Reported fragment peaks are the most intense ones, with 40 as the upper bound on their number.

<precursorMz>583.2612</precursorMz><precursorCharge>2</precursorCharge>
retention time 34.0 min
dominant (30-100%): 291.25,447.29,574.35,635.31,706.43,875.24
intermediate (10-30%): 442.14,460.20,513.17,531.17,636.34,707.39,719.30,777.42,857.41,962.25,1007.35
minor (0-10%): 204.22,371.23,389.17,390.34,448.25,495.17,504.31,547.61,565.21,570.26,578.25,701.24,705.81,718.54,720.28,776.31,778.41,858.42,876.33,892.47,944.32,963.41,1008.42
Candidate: ASDDAAGMGVSGK
Confidence: confident
Next best: none close
Molecular formula: C45H76N14O20S
Error: -0.2 ppm
Matched intensity: 92%
From protein: Flagellar filament 41 kDa core protein (fla, P11089)
Position in protein: 39-51
Residues the ladder does not order: A1-S2, G12-K13
Peaks accounted for: y2 = 204.22, y3 = 291.25, b4-18 = 371.23, b4 = 389.17, b5-18 = 442.14, y5 = 447.29, y5 isotope = 448.25, b5 = 460.20, y11^2 = 504.31, b6-18 = 513.17, b6 = 531.17, b7-18 = 570.26, p-18^2 = 574.35, y6 = 578.25, y7 = 635.31, y7 isotope = 636.34, b8-18 = 701.24, y8 = 706.43, y8 isotope = 707.39, b8 = 719.30, b8 isotope = 720.28, b9 = 776.31, y9 = 777.42, y9 isotope = 778.41, b10-18 = 857.41, b10-18 isotope = 858.42, b10 = 875.24, b10 isotope = 876.33, y10 = 892.47, b11-18 = 944.32, y11 = 1007.35, y11 isotope = 1008.42

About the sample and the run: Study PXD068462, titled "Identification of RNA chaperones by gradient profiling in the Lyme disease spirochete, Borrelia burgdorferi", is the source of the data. Sample organism: Borreliella burgdorferi. Gradient profiling of Borrelia burgdorferi lysate on a glycerol gradient to find RNA-binding proteins that co-sediment with small RNAs and nascent mRNAs. Proteins in each gradient fraction of one lysate were identified by label-free LC-MS/MS; candidate proteins were then tested for RNA chaperone activity in vitro. Sample details: run type: fraction series; strain: B31-5A4; material: cell lysate; medium: BSK-II medium; extract: glycerol gradient 10-40% fraction; fraction: fraction 1. Enzyme: trypsin. MS/MS on LTQ Orbitrap Velos, fragmentation by CID. Expect fragment mass errors of up to 0.5 m/z.